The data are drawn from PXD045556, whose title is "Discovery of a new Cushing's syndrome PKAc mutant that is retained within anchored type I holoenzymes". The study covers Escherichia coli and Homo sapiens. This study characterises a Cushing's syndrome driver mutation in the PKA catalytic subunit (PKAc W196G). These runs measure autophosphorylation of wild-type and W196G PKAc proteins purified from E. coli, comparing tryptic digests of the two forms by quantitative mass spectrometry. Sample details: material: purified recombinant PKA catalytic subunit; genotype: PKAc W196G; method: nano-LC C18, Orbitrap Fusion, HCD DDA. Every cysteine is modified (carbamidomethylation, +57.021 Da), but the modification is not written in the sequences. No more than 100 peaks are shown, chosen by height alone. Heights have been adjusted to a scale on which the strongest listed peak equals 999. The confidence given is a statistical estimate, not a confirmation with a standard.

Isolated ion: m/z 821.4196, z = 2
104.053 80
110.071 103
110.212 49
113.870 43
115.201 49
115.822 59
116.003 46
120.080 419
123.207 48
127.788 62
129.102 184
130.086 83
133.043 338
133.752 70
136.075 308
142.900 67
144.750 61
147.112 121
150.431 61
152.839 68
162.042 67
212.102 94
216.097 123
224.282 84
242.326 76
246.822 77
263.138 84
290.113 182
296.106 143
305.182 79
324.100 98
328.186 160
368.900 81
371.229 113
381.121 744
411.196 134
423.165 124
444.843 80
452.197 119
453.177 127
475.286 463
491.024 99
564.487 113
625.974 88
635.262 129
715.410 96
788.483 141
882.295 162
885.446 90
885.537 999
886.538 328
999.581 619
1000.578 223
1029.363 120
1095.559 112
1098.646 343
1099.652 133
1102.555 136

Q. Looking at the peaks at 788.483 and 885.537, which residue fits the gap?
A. The observed gap, 97.054, agrees with the residue mass of proline (P), 97.053.

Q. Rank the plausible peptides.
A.
  YGCYVNPSLISQLK (confident)

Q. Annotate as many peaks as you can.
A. 129.10: y1-H2O, 130.09: y1-NH3, 133.04: immonium C(cam), 136.08: immonium Y, 147.11: y1, 212.10: internal-NP, 216.10: internal-SQ, 263.14: internal-YV, 296.11: internal-CY-CO, 324.10: internal-CY, 371.23: y3-NH3, 381.12: b3, 423.17: internal-CYV, 475.29: y4, 788.48: y7, 885.54: y8, 886.54: y8+i, 999.58: y9, 1000.58: y9+i, 1098.65: y10, 1099.65: y10+i

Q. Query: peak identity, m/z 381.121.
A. m/z 381.121 = b3; the first 3 residues (YGC), charge 1+.

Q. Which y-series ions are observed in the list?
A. y1, y4, y7, y8, y9 and y10.

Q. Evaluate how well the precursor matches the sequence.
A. Calculation gives m/z 821.4189, hence an error of +0.9 ppm.

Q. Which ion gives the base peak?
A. The ion observed at m/z 885.537 is y8. It represents the last 8 residues (PSLISQLK), charge 1+.